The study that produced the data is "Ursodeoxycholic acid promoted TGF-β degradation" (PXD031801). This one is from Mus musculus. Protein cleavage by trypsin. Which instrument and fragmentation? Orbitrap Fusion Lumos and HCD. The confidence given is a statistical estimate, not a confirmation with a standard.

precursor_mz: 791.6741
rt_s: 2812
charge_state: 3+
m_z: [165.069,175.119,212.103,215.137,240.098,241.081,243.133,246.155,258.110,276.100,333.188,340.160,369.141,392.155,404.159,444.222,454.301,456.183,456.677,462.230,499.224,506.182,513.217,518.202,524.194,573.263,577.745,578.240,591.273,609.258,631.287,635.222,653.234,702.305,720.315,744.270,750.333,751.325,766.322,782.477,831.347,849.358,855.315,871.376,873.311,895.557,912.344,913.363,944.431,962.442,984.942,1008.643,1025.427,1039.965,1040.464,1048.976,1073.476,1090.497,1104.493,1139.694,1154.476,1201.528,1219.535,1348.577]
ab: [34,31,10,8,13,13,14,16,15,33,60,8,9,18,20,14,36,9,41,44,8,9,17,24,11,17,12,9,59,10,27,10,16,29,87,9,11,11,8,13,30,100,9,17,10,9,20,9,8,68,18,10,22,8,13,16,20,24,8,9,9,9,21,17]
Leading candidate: M[Oxidation]QQNIQELEEQLEEEESAR, carrying an aluminium ion in place of three protons (+23.958 Da) at an undetermined site (probable, 90%)
From protein: Myosin-9 (Myh9, Q8VDD5); Location: 941-959; Protein's organism: Mus musculus
Peaks accounted for:
175.119 → y1+
212.103 → b2-CH4SO+
215.137 → int. LE-CO
240.098 → int. EQ-H2O
243.133 → int. LE
246.155 → y2+
258.110 → int. EQ
276.100 → b2+
333.188 → y3+
340.160 → b3-CH4SO+
404.159 → b3+
444.222 → y4-H2O+
462.230 → y4+
518.202 → b4+
524.194 → int. QE[Cation:Al]LE
573.263 → y5-H2O+
591.273 → y5+
631.287 → b5+
702.305 → y6-H2O+
720.315 → y6+
831.347 → y7-H2O+
849.358 → y7+
912.344 → b7+
944.431 → y8-H2O+
962.442 → y8+
1025.427 → b8+
1073.476 → y9-NH3+
1090.497 → y9+
1104.493 → y18-H2O++
1154.476 → b9+
1201.528 → y10-H2O+
1219.535 → y10+
1348.577 → y11+